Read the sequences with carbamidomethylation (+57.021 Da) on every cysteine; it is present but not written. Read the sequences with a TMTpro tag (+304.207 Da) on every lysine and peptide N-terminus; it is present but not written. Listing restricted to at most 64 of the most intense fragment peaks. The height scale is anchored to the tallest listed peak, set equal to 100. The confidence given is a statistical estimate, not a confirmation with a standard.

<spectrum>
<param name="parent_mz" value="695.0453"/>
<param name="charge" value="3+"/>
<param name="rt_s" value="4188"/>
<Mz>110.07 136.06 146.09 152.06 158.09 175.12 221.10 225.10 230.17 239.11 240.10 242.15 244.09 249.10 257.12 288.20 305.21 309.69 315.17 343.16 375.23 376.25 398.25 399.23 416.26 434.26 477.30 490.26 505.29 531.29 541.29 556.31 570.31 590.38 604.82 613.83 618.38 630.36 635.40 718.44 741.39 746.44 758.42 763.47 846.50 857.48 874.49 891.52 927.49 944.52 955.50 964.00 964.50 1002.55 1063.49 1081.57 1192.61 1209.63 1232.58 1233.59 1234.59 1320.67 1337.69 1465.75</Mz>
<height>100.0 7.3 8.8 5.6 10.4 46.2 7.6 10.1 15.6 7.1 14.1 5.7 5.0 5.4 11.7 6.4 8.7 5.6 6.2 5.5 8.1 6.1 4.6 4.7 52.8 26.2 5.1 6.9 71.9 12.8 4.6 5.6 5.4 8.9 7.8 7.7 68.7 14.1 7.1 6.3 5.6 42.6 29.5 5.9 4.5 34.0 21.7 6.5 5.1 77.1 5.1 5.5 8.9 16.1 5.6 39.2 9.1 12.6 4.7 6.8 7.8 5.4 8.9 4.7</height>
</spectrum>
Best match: EALQQQHSVQVDQLR
Confidence: near certain
Mods: only the fixed ones; Molecular formula: C82[13C]7H148N26[15N]2O29; Monoisotopic mass: 2082.1143 Da; Precursor error: -0.1 ppm; Matched intensity: 83%; Bond coverage: 14 of 14; Protein match: NF-kappa-B essential modulator (IKBKG, Q9Y6K9); Residues: 189-203; Protein's organism: Homo sapiens; Neutral mass: 2082.114 Da
Annotated peaks: y1+ 175.12, y2+ 288.20, y3+ 416.26, y4+ 531.29, y5+ 630.36, y6+ 758.42, y7+ 857.48, y8+ 944.52, y9+ 1081.57, y9++ 541.29, y10+ 1209.63, y11+ 1337.69, y12+ 1465.75, b1+ 434.26, b2+ 505.29, b3+ 618.38, b4+ 746.44, b5+ 874.49, b6+ 1002.55, b7++ 570.31, b8++ 613.83, y1-NH3+ 158.09, y3-H2O+ 398.25, y3-NH3+ 399.23, y6-NH3+ 741.39, y8-NH3+ 927.49, y10-NH3+ 1192.61, y11-NH3+ 1320.67, b8-H2O++ 604.82, a2+ 477.30, a3+ 590.38, a4+ 718.44, a5+ 846.50, internal HS 225.10, internal LQ 242.15, internal DQ 244.09, internal QQ 257.12, internal SVQ 315.17, internal QVD 343.16, H immonium 110.07, tag ion 305.21

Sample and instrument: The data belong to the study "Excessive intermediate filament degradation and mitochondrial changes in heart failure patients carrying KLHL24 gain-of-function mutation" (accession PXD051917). Organism: Homo sapiens. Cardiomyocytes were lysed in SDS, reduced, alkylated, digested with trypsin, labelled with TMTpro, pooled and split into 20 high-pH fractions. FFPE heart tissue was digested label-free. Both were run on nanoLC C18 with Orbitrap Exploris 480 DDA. For digestion, trypsin was used. Fragmentation was carried out by HCD, with Orbitrap Exploris 480 as the instrument.